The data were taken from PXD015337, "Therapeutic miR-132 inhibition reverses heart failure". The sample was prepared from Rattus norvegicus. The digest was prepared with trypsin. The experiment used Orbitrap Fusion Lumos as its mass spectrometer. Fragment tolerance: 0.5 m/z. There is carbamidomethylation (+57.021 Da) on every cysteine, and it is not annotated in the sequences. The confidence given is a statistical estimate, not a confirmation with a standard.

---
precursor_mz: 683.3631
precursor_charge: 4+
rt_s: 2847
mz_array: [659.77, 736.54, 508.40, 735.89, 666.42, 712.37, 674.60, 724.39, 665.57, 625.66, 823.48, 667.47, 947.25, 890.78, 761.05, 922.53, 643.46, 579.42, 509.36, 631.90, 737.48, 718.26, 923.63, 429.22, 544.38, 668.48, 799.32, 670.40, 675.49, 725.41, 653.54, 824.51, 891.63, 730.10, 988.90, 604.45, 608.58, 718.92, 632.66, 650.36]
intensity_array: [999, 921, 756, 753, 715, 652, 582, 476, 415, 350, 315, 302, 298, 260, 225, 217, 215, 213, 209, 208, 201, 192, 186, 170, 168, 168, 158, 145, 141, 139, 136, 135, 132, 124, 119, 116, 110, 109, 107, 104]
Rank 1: TARPSNPQLLHPSAPPDLTASAGIYR
Confidence: 90%
Precursor mass error: -0.6 ppm | Share of listed intensity explained: 41% | Backbone bonds with an ion: 9 of 25 | Species: Rattus norvegicus | Measured neutral mass: 2729.423 Da | Residues the ladder does not order: T1-P7, Q8-H11, P12-A14, P15-D17, G23-R26
Peak identities: y4 at 508.40; y4 13C at 509.36; y5 at 579.42; b11++ at 608.58; b19+++ at 665.57; y6 at 666.42; y6 13C at 667.47; b7 at 724.39; b7 13C at 725.41; b14++ at 735.89; y7 at 737.48; b17++ at 890.78; b18++ at 947.25